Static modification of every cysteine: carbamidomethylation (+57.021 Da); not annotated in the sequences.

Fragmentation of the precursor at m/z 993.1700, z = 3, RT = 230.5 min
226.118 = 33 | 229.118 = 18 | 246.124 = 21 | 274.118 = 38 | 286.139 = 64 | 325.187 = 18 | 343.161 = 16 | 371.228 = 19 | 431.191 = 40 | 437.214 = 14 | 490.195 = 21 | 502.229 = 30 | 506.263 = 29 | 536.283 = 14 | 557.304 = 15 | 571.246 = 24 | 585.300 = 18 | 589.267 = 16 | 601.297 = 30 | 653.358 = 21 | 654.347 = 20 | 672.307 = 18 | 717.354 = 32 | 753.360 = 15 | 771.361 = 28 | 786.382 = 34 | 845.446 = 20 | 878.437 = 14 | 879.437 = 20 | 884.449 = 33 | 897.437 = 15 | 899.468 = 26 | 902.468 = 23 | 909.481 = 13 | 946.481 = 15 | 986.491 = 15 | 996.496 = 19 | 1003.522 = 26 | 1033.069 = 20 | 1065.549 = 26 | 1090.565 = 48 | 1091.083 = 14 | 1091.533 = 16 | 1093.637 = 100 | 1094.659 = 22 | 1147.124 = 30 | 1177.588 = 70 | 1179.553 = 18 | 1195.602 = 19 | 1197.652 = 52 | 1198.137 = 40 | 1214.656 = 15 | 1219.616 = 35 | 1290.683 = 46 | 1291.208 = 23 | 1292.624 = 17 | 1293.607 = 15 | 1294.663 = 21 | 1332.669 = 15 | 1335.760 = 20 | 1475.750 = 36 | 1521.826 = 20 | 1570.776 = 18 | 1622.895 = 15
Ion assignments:
* 506.26 = y4
* 717.35 = y6
* 845.45 = y7
* 946.48 = y8
* 1003.52 = y9
* 1090.57 = y10
* 1177.59 = y11
* 1290.68 = y12
* 1475.75 = y14
* 274.12 = b2
* 490.20 = b4
* 589.27 = b5
* 902.47 = b8
* 1332.67 = b12
* 986.49 = y9-NH3
* 571.25 = b5-H2O
* 771.36 = b7-H2O
* 884.45 = b8-H2O
* 246.12 = a2
* 286.14 = internal DAV
* 325.19 = internal PQV
* 343.16 = internal DAVG
* 431.19 = internal PAFD
* 437.21 = internal PNPQ
* 502.23 = internal WTDV
* 536.28 = internal PNPQV
* 601.30 = internal PAFDAV
Top candidate: SWTDVSLLPAFDAVGQLSSGTKPNPQVY
Confidence: confident, 99%
Molecular formula: C135H205N33O43 | Calculated monoisotopic mass: 2976.4869 Da | Mass error: +0.4 ppm | Explained intensity: 47% | Species: Homo sapiens | Observed mass: 2976.488 Da | Residues the ladder does not order: S1-W2, T3-D4, S6-L8, P9-D12, A13-V14, G15-Q16, P23-N24, P25-Y28

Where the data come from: In terms of species, the sample is from Homo sapiens. The spectra were recorded with HCD fragmentation.